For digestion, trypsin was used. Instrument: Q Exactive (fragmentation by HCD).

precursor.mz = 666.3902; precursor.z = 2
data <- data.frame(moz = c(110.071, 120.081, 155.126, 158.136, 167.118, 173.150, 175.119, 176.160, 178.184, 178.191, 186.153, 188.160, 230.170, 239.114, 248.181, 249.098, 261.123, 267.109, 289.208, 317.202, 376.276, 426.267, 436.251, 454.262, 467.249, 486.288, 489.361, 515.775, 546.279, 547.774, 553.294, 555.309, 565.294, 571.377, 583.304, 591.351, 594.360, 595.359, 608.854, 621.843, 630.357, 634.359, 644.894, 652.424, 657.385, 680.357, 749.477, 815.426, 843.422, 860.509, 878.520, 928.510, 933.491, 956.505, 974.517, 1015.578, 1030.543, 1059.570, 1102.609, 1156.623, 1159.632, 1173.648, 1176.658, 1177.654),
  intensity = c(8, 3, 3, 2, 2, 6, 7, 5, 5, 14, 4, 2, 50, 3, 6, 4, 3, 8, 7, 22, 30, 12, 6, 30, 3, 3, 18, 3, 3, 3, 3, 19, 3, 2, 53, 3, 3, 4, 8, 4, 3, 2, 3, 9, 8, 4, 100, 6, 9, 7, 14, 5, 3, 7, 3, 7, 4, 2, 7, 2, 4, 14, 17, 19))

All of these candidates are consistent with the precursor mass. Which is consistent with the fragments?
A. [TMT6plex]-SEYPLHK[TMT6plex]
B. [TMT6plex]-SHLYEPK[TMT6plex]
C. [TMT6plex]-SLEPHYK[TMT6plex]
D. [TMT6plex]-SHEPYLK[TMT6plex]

Best fit: D
The b and y ion matches total 4 for A, 6 for B, 4 for C and 12 for D.

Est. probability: 99%
Ion assignments:
y1 +K[TMT6plex]	376.276
y2 +L	489.361
y3 +Y	652.424
y4 +P	749.477
y5 +E	878.520
y6 +H	1015.578
b1 +[TMT6plex]-S	317.202
b2 +H	454.262
b3 +E	583.304
b4 +P	680.357
b5 +Y	843.422
b6 +L	956.505
y5-H2O	860.509
b2-H2O	436.251
b3-H2O	565.294
a1	289.208
a2	426.267
a3	555.309
a5	815.426
a6	928.510
prec-H2O++	657.385
internal-HE-CO	239.114
internal-HE-H2O	249.098
internal-PY	261.123
internal-HE	267.109
imm(H)	110.071
cleaved tag	230.170